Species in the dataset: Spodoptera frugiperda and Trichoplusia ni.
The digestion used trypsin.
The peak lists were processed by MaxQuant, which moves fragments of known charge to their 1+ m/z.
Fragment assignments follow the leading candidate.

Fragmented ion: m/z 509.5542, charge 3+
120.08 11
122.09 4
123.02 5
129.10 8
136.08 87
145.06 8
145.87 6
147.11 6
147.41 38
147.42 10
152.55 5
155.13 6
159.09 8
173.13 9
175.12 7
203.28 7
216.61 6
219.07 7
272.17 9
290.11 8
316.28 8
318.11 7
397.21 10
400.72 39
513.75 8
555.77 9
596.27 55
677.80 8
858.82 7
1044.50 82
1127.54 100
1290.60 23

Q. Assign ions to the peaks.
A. imm. Y at 136.08, a2 at 145.06, imm. W at 159.09, y1 at 175.12, y2 at 272.17, b3-H2O at 318.11, y5++ at 400.72, y7-H2O++ at 513.75, y8++ at 596.27, y9++ at 677.80, y7 at 1044.50, y8-CH4SO at 1127.54, y9-CH4SO at 1290.60

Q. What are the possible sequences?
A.
#1 DGYM(+15.99)EDWWRPR, near certain

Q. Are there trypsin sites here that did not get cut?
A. No missed sites.

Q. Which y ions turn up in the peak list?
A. y1, y2, y5, y7, y8 and y9.

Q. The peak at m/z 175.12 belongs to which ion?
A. The ion at m/z 175.12 is y1, corresponding to the last residue (R), charge 1+.